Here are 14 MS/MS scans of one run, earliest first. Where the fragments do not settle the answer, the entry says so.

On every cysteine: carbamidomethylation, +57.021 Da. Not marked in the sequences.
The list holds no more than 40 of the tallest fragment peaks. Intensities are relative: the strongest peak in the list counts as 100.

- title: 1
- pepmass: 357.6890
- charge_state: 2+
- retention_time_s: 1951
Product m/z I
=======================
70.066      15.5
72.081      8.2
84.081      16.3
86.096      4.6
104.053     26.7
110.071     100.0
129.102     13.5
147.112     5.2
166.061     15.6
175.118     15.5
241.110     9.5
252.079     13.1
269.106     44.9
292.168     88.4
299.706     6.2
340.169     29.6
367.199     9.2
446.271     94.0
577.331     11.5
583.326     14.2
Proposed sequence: unidentified

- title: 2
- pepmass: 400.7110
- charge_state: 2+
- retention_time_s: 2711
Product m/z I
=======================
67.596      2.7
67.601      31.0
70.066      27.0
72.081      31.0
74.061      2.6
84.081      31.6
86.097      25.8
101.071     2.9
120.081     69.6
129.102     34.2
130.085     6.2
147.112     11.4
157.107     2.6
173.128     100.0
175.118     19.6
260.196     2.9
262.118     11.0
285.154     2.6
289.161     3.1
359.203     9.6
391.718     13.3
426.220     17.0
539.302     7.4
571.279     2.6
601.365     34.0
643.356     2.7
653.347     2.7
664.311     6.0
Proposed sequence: FNGHAVR (confidence 45%)
Ions assigned: 120.081 (F immonium); 72.081 (V immonium); 175.118 (y1); 262.118 (b2); 539.302 (y5); 653.347 (y6); 157.107 (y1-H2O)

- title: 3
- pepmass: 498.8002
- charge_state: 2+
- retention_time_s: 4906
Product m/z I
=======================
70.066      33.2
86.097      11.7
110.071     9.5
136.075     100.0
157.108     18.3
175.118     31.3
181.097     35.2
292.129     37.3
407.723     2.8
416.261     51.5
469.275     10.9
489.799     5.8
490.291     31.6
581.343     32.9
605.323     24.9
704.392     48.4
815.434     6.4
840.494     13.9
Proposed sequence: RPVLDLGAR (confidence 85%)
Mass error: -1.8 ppm | Share of listed intensity explained: 46% | Species: Pseudomonas putida
Ions assigned: 416.261 (y4); 70.066 (P immonium); 581.343 (b5); 490.291 (precursor-NH3 2+); 175.118 (y1); 157.108 (y1-H2O); 840.494 (y8); 86.097 (L/I immonium); 489.799 (precursor-H2O 2+)

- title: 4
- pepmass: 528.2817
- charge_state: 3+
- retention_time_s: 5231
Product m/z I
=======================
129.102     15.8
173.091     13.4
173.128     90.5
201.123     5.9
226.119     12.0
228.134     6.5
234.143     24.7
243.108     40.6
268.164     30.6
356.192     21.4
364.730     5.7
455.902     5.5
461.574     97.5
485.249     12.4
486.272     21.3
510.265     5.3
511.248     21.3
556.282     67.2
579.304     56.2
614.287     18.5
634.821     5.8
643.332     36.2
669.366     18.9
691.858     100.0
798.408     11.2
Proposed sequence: SLPQADQDNIIGRR (confidence 90%)
Mass error: +0.6 ppm | Share of listed intensity explained: 59% | Species: Pseudomonas putida
Ions assigned: 691.858 (y12 2+); 461.574 (y12 3+); 173.128 (a2); 579.304 (y10 2+); 643.332 (y11 2+); 486.272 (y8 2+); 226.119 (int. PQ); 228.134 (int. NI); 201.123 (b2); 634.821 (y11-NH3 2+); 364.730 (y6 2+)
Probable second peptide in the scan: RGAAEAIEAVAHGDSK/3 at m/z 527.94, with 234.143 (y2); 485.249 (b5); 556.282 (b6); 614.287 (y6); 669.366 (b7); 798.408 (b8)

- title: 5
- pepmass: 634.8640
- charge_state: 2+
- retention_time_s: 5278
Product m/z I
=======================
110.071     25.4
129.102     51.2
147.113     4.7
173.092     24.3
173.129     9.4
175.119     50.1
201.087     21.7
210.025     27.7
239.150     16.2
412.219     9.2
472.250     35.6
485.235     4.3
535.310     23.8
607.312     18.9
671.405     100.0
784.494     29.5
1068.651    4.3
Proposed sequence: AEGNLLPADKLK (confidence 90%)
Mass error: -0.1 ppm | Share of listed intensity explained: 55% | Species: Pseudomonas putida
Ions assigned: 671.405 (y6); 129.102 (y1-H2O); 784.494 (y7); 173.092 (a2); 201.087 (b2); 412.219 (int. PADK); 147.113 (y1); 485.235 (b5); 1068.651 (y10)

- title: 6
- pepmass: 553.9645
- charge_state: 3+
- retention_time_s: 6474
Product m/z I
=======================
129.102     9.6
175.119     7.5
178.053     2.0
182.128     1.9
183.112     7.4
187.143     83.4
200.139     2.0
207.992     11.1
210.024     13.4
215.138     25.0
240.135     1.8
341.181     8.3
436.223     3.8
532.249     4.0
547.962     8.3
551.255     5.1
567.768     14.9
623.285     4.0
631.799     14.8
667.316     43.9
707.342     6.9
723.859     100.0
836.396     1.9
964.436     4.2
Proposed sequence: QVINKIQEGVDFNR (confidence 90%)
Mass error: -1.4 ppm | Share of listed intensity explained: 10% | Species: Pseudomonas putida
Ions assigned: 547.962 (precursor-H2O 3+); 175.119 (y1); 707.342 (y6); 551.255 (y4); 964.436 (y8); 436.223 (y3); 200.139 (a2); 836.396 (y7)

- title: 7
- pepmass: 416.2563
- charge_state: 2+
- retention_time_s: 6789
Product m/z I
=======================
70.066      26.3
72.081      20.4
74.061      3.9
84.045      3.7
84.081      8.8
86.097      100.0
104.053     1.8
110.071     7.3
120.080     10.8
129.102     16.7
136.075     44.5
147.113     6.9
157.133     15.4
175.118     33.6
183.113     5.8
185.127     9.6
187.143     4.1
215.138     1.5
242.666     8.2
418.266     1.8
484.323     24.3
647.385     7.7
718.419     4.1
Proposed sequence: LAYPVLR (confidence 70%)
Ions assigned: 86.097 (L/I immonium); 136.075 (Y immonium); 175.118 (y1); 70.066 (P immonium); 484.323 (y4); 72.081 (V immonium); 157.133 (a2); 185.127 (b2); 242.666 (y4 2+); 647.385 (y5); 718.419 (y6)

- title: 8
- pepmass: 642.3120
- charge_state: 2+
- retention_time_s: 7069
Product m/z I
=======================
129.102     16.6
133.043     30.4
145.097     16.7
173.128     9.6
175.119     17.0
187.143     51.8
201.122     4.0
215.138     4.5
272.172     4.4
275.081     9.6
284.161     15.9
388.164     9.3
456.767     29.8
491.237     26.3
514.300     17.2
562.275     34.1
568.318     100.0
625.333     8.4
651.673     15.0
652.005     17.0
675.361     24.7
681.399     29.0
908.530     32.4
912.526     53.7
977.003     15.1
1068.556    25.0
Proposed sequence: unknown

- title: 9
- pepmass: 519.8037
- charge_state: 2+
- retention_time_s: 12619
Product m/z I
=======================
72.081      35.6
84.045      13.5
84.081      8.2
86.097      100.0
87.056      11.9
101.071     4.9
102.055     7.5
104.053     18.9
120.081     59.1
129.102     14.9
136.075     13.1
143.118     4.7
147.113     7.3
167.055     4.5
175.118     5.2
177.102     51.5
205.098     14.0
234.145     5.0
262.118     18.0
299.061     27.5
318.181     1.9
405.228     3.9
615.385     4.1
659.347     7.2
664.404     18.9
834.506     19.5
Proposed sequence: GFGLGLFLSK (confidence 85%)
Mass error: +1.8 ppm | Share of listed intensity explained: 66% | Species: Pseudomonas putida
Ions assigned: 86.097 (L/I immonium); 120.081 (F immonium); 177.102 (a2); 834.506 (y8); 664.404 (y6); 262.118 (b3); 129.102 (y1-H2O); 205.098 (b2); 84.081 (K-NH3 immonium); 147.113 (y1); 234.145 (y2); 318.181 (int. FGL)

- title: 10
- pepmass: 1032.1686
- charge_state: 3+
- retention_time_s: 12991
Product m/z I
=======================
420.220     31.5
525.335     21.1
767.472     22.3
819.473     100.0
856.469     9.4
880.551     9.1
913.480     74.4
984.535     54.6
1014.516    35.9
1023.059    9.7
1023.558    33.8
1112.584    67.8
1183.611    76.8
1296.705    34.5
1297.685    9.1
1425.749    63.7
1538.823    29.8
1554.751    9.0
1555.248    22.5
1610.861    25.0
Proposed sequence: unassigned

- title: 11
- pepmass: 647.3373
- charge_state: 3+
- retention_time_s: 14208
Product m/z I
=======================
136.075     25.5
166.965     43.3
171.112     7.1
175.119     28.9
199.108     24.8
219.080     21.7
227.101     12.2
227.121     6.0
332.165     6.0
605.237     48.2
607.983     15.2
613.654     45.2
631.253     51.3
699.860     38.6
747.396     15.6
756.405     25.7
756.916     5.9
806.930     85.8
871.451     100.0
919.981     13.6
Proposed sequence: TPETICYEIFREILR (confidence 90%)
Mass error: +1.4 ppm | Share of listed intensity explained: 68% | Species: Pseudomonas putida
Ions assigned: 871.451 (y13 2+); 806.930 (y12 2+); 613.654 (y14 3+); 699.860 (y10 2+); 175.119 (y1); 756.405 (y11 2+); 136.075 (Y immonium); 199.108 (b2); 747.396 (y11-H2O 2+); 919.981 (y14 2+); 227.101 (int. PE); 171.112 (a2)

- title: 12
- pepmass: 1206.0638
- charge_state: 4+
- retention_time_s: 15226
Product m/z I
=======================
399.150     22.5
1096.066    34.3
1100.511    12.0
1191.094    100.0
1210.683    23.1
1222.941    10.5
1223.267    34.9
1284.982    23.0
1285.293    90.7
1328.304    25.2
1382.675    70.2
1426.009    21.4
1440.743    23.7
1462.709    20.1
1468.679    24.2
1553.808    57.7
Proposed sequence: no confident match

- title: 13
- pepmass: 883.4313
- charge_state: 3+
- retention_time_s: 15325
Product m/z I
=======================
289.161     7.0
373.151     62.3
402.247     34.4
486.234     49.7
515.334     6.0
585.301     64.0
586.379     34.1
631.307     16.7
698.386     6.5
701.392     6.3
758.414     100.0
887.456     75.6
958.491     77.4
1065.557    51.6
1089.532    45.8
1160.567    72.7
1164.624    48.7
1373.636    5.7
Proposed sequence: ADWLVLDGQDPYIAM(ox)ADGDAILNR (confidence 90%)
Mass error: +5.0 ppm | Share of listed intensity explained: 45%
Ions assigned: 758.414 (y7); 585.301 (b5); 373.151 (b3); 486.234 (b4); 402.247 (y3); 289.161 (y2); 698.386 (b6); 701.392 (y6); 515.334 (y4); 1373.636 (b12)

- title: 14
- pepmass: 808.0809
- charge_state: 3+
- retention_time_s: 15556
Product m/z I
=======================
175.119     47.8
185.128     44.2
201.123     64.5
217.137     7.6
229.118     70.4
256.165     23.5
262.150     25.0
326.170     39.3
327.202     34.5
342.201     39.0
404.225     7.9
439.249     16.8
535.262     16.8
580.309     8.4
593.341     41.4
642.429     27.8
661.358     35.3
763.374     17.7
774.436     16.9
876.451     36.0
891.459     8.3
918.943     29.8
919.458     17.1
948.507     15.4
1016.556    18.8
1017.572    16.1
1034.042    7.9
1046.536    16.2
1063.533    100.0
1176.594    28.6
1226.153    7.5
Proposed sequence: SQDADLVFLQEVLGSHRGHASR (confidence 45%); else LLDDQVHWQACREAGLQRAR (confidence 10%)
Ions assigned, assuming the first: 175.119 (y1); 262.150 (y2); 1046.536 (y19 2+); 580.309 (y11-NH3 2+)

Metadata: This sample is of Pseudomonas putida KT2440 origin. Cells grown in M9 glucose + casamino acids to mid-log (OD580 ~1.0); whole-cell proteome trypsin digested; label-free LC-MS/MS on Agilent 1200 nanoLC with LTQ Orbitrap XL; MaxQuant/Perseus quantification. Sample conditions: strain: PaW85 (KT2440 isogenic); material: whole cells; genotype: rluA deletion; medium: M9 glucose + casamino acids; time: mid-log phase. Proteolysis: trypsin. Instrument for these spectra: LTQ Orbitrap XL.